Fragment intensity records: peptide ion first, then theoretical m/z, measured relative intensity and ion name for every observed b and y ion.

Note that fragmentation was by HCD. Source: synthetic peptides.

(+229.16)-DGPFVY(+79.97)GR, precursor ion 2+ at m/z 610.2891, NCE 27
-----
- 345.197 (100) <b1>
- 875.381 (46) <y7>
- 745.408 (17) <b5>
- 175.119 (16) <y1>
- 402.219 (16) <b2>
- 646.340 (10) <b4>
- 475.170 (9) <y3>
- 818.360 (7) <y6>
- 1045.459 (7) <b7>
- 232.140 (5) <y2>
- 574.238 (4) <y4>
- 988.438 (4) <b6>
- 721.307 (2) <y5>
- 499.271 (1) <b3>
-----

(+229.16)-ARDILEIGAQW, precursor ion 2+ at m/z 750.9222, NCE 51
-----
- 572.335 (100) <b3>
- 464.277 (67) <b6²⁺>
- 927.546 (52) <b6>
- 205.097 (43) <y1>
- 301.207 (43) <b1>
- 457.308 (38) <b2>
- 685.419 (38) <b4>
- 399.755 (29) <b5²⁺>
- 798.503 (29) <b5>
- 549.329 (5) <b8²⁺>
- 1097.652 (5) <b8>
-----

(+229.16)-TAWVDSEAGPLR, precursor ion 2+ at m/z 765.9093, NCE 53
-----
- 331.218 (100) <b1>
- 402.255 (96) <b2>
- 175.119 (89) <y1>
- 588.334 (49) <b3>
- 513.314 (27) <y5>
- 802.430 (23) <b5>
- 729.389 (16) <y7>
- 442.277 (11) <y4>
- 687.403 (10) <b4>
- 385.256 (7) <y3>
- 288.203 (4) <y2>
- 889.462 (4) <b6>
- 642.357 (3) <y6>
- 844.416 (3) <y8>
-----

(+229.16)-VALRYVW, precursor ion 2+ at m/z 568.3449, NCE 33
-----
- 466.300 (100) <b6²⁺>
- 335.234 (71) <b4²⁺>
- 205.097 (54) <y1>
- 416.766 (44) <b5²⁺>
- 807.451 (40) <y6>
- 329.239 (38) <b1>
- 513.360 (27) <b3>
- 400.276 (24) <b2>
- 304.166 (18) <y2>
-----

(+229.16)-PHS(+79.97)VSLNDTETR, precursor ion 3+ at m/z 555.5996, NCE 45
-----
- 175.119 (100) <y1>
- 276.167 (87) <y2>
- 506.257 (64) <y4>
- 232.645 (48) <b2²⁺>
- 735.327 (42) <y6>
- 464.282 (38) <b2>
- 316.144 (27) <b3²⁺>
- 621.284 (25) <y5>
- 935.443 (20) <y8>
- 405.209 (14) <y3>
- 848.411 (12) <y7>
- 327.223 (6) <b1>
- 631.280 (2) <b3>
-----

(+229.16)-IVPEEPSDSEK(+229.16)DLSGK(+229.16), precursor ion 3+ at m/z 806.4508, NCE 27
-----
- 442.323 (100) <b2>
- 988.515 (80) <y14²⁺>
- 661.390 (65) <y8²⁺>
- 343.254 (58) <b1>
- 810.946 (37) <y11²⁺>
- 633.413 (24) <y4>
- 1038.049 (23) <y15²⁺>
- 797.461 (20) <b5>
- 892.970 (20) <b12²⁺>
- 553.353 (16) <y6²⁺>
- 1096.572 (15) <b8>
- 520.329 (9) <y3>
- 875.467 (9) <y12²⁺>
- 433.297 (7) <y2>
- 668.418 (7) <b4>
- 748.440 (6) <y5>
- 376.276 (4) <y1>
- 835.456 (4) <b11²⁺>
- 949.512 (4) <b13²⁺>
- 718.904 (3) <y9²⁺>
- 617.874 (2) <y7²⁺>
- 939.988 (2) <y13²⁺>
- 993.028 (2) <b14²⁺>
- 1312.647 (2) <b10>
- 1321.773 (1) <y8>
- 1620.885 (1) <y11>
-----